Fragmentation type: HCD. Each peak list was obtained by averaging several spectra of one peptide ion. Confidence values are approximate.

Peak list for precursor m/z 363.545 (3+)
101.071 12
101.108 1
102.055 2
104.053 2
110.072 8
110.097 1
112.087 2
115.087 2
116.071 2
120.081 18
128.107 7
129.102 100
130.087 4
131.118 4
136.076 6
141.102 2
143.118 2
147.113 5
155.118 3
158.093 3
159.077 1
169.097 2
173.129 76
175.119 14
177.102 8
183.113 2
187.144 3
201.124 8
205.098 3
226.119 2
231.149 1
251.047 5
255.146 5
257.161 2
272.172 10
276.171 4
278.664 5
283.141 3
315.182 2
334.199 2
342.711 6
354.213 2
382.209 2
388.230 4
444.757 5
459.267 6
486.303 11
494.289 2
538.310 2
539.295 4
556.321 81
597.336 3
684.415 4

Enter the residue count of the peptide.
It contains 11 residues.

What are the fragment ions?
556.32 -> y(6); 173.13 -> a(2); 120.08 -> immonium F; 175.12 -> y(1); 177.10 -> internal GF-28; 201.12 -> b(2); 459.27 -> y(5); 342.71 -> y(7)^2+; 444.76 -> y(9)^2+; 278.66 -> y(6)^2+; 388.23 -> y(4); 684.42 -> y(7); 539.30 -> y(6)-17; 276.17 -> internal FK; 158.09 -> y(1)-17; 205.10 -> internal GF; 283.14 -> internal PAGG; 382.21 -> internal PAGGV; 141.10 -> internal PA-28; 354.21 -> internal KPAG; 169.10 -> internal PA; 112.09 -> immonium R-17; 334.20 -> y(7)-17^2+; 226.12 -> internal PAG; 257.16 -> y(2)-17; 183.11 -> b(2)-18; 494.29 -> y(10)^2+; 101.11 -> immonium K

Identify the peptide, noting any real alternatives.
- TVGFKPAGGVR (confidence 0.99)

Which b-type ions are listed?
b2.

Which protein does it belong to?
Deoxyribose-phosphate aldolase (deoC, P0A6L0), residues 197 to 207.